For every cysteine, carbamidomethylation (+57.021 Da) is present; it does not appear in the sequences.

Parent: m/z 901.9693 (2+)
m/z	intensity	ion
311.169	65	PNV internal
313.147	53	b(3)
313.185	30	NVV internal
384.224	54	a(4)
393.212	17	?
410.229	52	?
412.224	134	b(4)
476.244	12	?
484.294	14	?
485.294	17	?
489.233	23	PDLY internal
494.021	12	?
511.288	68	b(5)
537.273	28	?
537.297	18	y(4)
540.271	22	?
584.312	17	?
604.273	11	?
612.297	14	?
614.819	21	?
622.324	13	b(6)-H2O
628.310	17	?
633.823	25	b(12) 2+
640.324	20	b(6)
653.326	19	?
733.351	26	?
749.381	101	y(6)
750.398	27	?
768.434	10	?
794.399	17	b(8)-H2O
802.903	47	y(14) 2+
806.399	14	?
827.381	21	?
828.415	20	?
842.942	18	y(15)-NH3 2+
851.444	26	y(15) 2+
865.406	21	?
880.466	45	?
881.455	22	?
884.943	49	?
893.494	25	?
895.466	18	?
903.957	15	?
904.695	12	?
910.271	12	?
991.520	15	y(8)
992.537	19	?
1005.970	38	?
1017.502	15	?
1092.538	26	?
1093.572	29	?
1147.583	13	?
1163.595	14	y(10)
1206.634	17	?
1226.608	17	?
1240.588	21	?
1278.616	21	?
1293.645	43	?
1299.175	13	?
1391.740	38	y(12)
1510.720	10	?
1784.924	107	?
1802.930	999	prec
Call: TPNVVEATNKPDLYNK (confidence 0.99)
Modified residues: none; Chemical formula: C79H127N21O27; Calculated monoisotopic mass: 1801.9210 Da; Mass error: +1.7 ppm; Intensity explained: 64%; Backbone bonds with an ion: 9 of 15; Source protein: Dynein axonemal heavy chain 17 (Dnah17, Q69Z23); Protein positions: 1530-1545

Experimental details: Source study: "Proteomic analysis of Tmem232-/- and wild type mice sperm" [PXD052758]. Sampled organism(s): Mus musculus. Sample conditions: material: sperm from caudal epididymis; time: 8 weeks old; multiplexed genotypes: Tmem232 knockout and wild type. The proteins underwent trypsin digestion. Instrument: timsTOF Pro. Fragments with a clear isotope pattern were recalculated as singly charged ions.